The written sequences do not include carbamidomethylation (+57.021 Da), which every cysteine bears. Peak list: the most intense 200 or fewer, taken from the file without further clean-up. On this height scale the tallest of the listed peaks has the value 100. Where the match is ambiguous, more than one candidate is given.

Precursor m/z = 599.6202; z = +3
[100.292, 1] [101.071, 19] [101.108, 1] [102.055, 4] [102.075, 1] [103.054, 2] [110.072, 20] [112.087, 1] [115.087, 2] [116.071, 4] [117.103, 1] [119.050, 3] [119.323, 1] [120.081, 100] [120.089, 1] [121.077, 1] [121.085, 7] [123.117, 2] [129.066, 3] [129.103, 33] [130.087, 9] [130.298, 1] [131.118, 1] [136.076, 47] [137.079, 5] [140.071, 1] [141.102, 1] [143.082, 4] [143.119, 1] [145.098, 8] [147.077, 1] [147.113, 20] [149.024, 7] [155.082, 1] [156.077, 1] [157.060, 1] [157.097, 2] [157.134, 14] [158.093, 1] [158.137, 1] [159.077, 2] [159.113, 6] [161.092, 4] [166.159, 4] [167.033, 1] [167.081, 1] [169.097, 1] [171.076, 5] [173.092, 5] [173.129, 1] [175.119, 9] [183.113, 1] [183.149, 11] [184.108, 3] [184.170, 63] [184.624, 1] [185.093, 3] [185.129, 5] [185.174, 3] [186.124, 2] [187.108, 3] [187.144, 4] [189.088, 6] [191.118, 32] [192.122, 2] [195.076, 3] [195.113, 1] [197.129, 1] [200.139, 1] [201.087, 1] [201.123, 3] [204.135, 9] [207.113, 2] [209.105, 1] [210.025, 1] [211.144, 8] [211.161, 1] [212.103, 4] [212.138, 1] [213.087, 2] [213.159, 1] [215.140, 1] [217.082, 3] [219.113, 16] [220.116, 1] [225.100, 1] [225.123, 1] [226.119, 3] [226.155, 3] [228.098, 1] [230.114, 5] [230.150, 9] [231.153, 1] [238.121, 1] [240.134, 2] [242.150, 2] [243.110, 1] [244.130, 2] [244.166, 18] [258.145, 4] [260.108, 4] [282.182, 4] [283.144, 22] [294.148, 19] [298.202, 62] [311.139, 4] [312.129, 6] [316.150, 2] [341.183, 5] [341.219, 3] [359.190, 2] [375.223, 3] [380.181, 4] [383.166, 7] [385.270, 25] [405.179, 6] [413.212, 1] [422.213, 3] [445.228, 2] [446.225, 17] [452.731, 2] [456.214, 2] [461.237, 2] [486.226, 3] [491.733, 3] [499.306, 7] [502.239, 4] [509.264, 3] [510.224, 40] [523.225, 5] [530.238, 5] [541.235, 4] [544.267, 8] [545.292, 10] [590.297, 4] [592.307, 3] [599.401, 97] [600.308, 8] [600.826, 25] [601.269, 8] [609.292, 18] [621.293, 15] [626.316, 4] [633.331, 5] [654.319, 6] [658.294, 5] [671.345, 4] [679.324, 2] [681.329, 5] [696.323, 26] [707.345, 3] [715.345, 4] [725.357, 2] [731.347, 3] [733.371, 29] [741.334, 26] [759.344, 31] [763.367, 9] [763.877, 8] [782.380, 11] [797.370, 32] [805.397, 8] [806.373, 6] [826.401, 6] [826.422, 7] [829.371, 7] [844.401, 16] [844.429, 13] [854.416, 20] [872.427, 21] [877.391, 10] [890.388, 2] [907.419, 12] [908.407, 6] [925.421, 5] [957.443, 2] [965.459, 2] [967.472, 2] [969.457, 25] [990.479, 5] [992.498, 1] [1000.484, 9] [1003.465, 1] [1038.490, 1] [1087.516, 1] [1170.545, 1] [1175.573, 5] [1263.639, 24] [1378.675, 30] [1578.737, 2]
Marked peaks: y1+ (147.113), y2+ (294.148), y4+ (510.224), y5+ (609.292), y6+ (696.323), y7+ (797.370), y8+ (925.421), y15+ (1578.737), b2+ (219.113), b5+ (530.238), b6+ (601.269), b7+ (658.294), b8+ (759.344), b9+ (872.427), b10+ (1000.484), y1-H2O+ (129.103), y1-NH3+ (130.087), y2-CH4SO+ (230.150), y3-CH4SO+ (359.190), y3-H2O+ (405.179), y4-CH4SO+ (446.225), y5-CH4SO+ (545.292), y7-CH4SO+ (733.371), y8-H2O+ (907.419), y8-NH3+ (908.407), b8-H2O+ (741.334), b9-H2O+ (854.416), b12-H2O+ (1170.545), b14-NH3++ (679.324), a2+ (191.118), a5+ (502.239), a8+ (731.347), a9+ (844.429), internal AGT-H2O (212.103), internal AGT (230.114), internal SSH (312.129), internal VSE (316.150), internal ASSH (383.166), Imm-Q (101.071), Imm-K (101.108), Imm-E (102.055), Imm-H (110.072), Imm-F (120.081), Imm-Q M+1 (102.075), Imm-F M+1 (121.085), a2+ M+1 (192.122), b2+ M+1 (220.116), y2-CH4SO+ M+1 (231.153)
Shortlist:
  FASSHAGTLQTSVSEM(+15.99)K [99%]
Modified residues: oxidation on M16
Calculated monoisotopic mass: 1795.8411 Da
Precursor error: -1.3 ppm
Intensity explained: 43%
Backbone bonds with an ion: 12 of 16
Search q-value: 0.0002
From protein: C2 domain-containing protein (Tb11.02.1980, Q385X5)

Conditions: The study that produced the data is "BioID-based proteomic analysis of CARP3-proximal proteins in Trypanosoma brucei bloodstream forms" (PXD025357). The sample comes from Trypanosoma brucei. Sample details: material: cells; time: bloodstream form. Proteins were proteolysed with trypsin. The instrument was Q Exactive. Multiply charged fragments may be listed at their singly charged m/z, since the data were charge-deconvoluted.